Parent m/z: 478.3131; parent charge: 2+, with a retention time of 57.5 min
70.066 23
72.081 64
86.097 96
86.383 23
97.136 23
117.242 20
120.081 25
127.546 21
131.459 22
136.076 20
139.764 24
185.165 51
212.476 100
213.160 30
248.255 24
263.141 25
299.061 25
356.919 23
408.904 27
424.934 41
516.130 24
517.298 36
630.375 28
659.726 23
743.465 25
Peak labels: 72.081 imm. V, 86.097 imm. L/I, 185.165 a2, 213.160 b2, 517.298 y4, 630.375 y5, 743.465 y6
Call: VLLLK[Propionyl]DAK - very low, 20% or VLLLKDAK[Propionyl] - very low, 20%
The fragments leave the site open.
Precursor neutral mass: 954.612 Da

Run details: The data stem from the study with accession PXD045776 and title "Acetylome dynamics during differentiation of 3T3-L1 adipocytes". Sample species: Mus musculus. Sample details: strain: 3T3-L1; material: differentiating adipocyte cells; extract: acetyl-lysine peptide immunoaffinity enrichment. Protease: trypsin. The instrument in this experiment was Q Exactive HF.